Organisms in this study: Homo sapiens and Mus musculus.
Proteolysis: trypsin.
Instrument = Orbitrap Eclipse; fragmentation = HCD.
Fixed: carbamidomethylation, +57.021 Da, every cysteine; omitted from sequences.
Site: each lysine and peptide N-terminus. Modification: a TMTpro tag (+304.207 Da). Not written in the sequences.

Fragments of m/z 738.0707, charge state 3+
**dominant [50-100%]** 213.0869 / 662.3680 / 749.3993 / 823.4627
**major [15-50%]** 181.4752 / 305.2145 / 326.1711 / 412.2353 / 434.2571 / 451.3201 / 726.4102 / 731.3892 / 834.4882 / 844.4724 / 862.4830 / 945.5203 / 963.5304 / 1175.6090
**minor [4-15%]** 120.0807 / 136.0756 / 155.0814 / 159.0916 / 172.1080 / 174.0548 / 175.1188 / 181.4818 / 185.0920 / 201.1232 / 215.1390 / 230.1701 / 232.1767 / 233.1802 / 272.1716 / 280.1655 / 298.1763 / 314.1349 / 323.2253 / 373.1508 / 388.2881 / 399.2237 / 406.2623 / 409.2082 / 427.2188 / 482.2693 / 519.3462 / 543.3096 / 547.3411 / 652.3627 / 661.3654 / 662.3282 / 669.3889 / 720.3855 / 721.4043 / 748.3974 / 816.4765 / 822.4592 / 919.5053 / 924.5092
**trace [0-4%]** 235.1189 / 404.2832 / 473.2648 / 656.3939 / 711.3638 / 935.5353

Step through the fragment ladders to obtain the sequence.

Precursor neutral mass is 2211.190 Da (m/z 738.0707, charge state 3+).

y series from the C-terminal end, starting value H2O + H+ (19.018):
y1 451.3201: +432.3023 = K(+304.21)
y 669.3889: +218.0688 = tentatively A + M(+15.99), or M + S, order unknown
y 726.4102: +57.0213 = G
y 823.4627: +97.0525 = P
y 924.5092: +101.0465 = T
Difference between MH+ and the last y ion: 1287.69 = an unread stretch

b series, reading in from the N-terminus, initial value a proton (1.007):
b1 434.2571: +433.2498 = E with the terminal +304.21
b2 547.3411: +113.0840 = L/I
b3 662.3680: +115.0269 = D
b4 749.3993: +87.0313 = S
b5 862.4830: +113.0837 = L/I
b6 963.5304: +101.0474 = T
b8 1175.6090: +212.0786 = tentatively D + P, order unknown

Joining the ladders at b 1175.6090 and y 924.5092: 113.09 = L/I

Putting the steps together: ELDSLT{212.0786}LTPG{218.0688}K. This is not a full sequence. L = Leu or Ile.

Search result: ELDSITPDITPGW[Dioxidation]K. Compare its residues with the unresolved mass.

212.0786 = PD (calculated 212.080)
218.0688 = W[Dioxidation] (calculated 218.069)
Whole peptide: calculated 2211.192 Da, measured 2211.190.

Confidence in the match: fairly confident, 90%
Peak labels:
  155.08 int. PG
  159.09 immonium W
  185.09 int. PD-CO
  201.12 int. SI
  213.09 int. PD
  215.14 int. IT
  305.21 intact tag
  314.13 int. TPD
  326.17 int. PDI
  373.15 int. PGW[Dioxidation]
  399.22 int. SITP
  406.26 a1
  412.24 y4++
  427.22 int. ITPD
  434.26 b1
  451.32 y1
  519.35 a2
  547.34 b2
  652.36 y2-NH3
  662.37 b3
  669.39 y2
  721.40 a4
  726.41 y3
  731.39 b4-H2O
  749.40 b4
  823.46 y4
  834.49 a5
  844.47 b5-H2O
  862.48 b5
  924.51 y5
  935.54 a6
  945.52 b6-H2O
  963.53 b6
  1175.61 b8